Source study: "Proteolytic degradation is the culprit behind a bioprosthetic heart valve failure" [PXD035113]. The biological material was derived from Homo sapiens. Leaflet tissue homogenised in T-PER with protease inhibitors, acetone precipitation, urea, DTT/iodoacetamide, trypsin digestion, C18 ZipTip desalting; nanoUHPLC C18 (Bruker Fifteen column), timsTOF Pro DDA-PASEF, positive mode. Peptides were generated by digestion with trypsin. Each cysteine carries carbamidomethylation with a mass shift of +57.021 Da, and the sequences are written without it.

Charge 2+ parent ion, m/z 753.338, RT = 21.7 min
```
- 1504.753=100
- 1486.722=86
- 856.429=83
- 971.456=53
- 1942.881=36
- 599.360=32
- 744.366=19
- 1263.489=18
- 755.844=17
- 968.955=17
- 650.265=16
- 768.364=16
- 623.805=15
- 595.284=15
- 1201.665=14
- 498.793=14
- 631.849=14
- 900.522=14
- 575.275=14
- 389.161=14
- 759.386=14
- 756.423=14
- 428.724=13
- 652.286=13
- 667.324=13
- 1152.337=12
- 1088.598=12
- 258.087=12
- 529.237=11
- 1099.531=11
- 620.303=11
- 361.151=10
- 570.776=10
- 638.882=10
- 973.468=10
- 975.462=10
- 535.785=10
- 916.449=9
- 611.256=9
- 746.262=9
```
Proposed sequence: DGSFQDPCPVLDR
Probability: 99%
Modifications: only the fixed ones; Elemental formula: C63H96N18O23S; Theoretical neutral mass: 1504.6616 Da; Explained intensity: 28%; Bond coverage: 7 of 12; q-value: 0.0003; Protein: Complement C4-A (C4A, P0C0L4); Peptide ends: one end was not made by the enzyme
Annotation: 856.43 is y7, 971.46 is y8, 599.36 is y5, 623.81 is y10^2+, 759.39 is y6, 428.72 is y7^2+, 667.32 is y11^2+, 1099.53 is y9